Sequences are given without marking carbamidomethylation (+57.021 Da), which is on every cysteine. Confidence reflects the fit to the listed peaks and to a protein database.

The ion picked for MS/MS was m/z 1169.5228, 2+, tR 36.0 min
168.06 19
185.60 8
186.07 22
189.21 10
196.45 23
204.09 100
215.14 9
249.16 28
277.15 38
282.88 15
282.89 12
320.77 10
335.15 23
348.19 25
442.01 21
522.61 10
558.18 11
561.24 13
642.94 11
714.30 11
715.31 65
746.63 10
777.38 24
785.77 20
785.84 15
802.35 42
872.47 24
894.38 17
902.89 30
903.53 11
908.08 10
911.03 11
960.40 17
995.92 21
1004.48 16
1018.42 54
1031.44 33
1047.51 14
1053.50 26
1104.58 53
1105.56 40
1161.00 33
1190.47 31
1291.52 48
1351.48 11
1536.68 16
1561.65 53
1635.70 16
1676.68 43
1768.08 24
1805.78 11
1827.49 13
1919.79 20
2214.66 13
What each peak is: 335.15 (y2 +CR) | 561.24 (y4 +PE) | 715.31 (y6 +PG) | 802.35 (y7 +S) | 1018.42 (y9 +SE) | 1190.47 (y11 +GD) | 1291.52 (y12 +T) | 1561.65 (y15 +GNV) | 1676.68 (y16 +D) | 902.89 (y17++ +K) | 1919.79 (y18 +D) | 960.40 (y18++) | 995.92 (y19++ +A) | 1031.44 (y20++ +A) | 277.15 (b2 +YI) | 348.19 (b3 +A) | 777.38 (b7) | 1047.51 (b10 +GNV) | 1536.68 (b15) | 894.38 (y17-NH3++) | 249.16 (a2) | 1161.00 (prec-NH3++)
What it could be:
- YIAADKDGNVTGDSESPGPECR, 90%
Precursor mass error: +5.6 ppm | Intensity explained: 53% | Bond coverage: 13 of 21 | Order taken from the database: Y1-I2, G8-V10, G12-D13, S14-E15, P17-G18, P19-E20, C21-R22

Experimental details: The analysed material came from Sparus aurata. Sample conditions: material: skin mucus; treatment: hypoxia. Proteins were digested with trypsin. Instrument = Q Exactive.